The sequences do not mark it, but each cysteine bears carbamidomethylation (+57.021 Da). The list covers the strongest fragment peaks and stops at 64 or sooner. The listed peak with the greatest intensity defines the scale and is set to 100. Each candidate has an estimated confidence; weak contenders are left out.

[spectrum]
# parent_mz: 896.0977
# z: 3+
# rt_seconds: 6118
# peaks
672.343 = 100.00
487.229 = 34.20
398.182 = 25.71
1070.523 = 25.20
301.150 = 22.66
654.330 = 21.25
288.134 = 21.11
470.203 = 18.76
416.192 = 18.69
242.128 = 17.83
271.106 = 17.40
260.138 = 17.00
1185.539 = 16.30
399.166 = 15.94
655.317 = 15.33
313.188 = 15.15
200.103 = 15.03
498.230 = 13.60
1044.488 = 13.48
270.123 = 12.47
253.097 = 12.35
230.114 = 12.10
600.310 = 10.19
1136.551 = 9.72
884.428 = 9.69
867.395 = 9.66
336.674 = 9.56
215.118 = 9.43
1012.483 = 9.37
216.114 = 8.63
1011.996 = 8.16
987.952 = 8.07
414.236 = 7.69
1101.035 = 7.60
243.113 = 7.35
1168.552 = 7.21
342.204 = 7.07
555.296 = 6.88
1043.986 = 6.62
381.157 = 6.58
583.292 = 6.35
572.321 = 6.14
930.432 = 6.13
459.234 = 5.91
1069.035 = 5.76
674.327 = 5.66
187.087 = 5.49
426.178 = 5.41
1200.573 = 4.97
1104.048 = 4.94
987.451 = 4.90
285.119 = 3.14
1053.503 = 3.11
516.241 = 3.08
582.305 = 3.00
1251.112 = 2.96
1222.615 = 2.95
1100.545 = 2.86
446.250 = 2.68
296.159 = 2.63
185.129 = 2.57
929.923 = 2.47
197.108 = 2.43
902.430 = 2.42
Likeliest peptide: WTQAILDLM[+15.9949]QAVDDSVPDPERDR
Reliability: 99%
Monoisotopic mass: 2685.2704 Da
Backbone bonds with an ion: 11 of 22
Protein: Elongation factor Tu (tuf, A0ACD4B3X4)
Precursor neutral mass: 2685.271 Da
Order taken from the database: W1-T2, L8-D13, S15-V16, P17-D18, P19-E20, R21-R23
Annotated peaks: 185.129 (internal AI), 200.103 (internal QA), 215.118 (y3-NH3 2+), 230.114 (internal TQ), 260.138 (a2), 270.123 (b2-H2O), 288.134 (b2), 301.150 (internal TQA), 313.188 (internal QAI), 336.674 (y5 2+), 342.204 (internal ILD), 398.182 (b3-H2O), 399.166 (b3-NH3), 414.236 (internal TQAI), 416.192 (b3), 446.250 (y3), 459.234 (a4), 470.203 (b4-NH3), 487.229 (b4), 498.230 (internal DPER), 572.321 (a5), 582.305 (b5-H2O), 583.292 (b5-NH3), 600.310 (b5), 654.330 (y5-H2O), 655.317 (y5-NH3), 672.343 (y5), 867.395 (y7-NH3), 884.428 (y7), 929.923 (y16 2+), 987.451 (y17 2+), 987.952 (y17 2+ isotope), 1043.986 (y18 2+), 1044.488 (y18 2+ isotope), 1053.503 (y9-NH3), 1070.523 (y9), 1100.545 (y19 2+), 1185.539 (y10)

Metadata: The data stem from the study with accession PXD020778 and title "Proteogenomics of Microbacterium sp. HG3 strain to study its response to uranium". This sample is of Microbacterium sp. origin. Experimental condition: strain: HG3. The proteins were cleaved with trypsin. Instrument for these spectra: Q Exactive HF.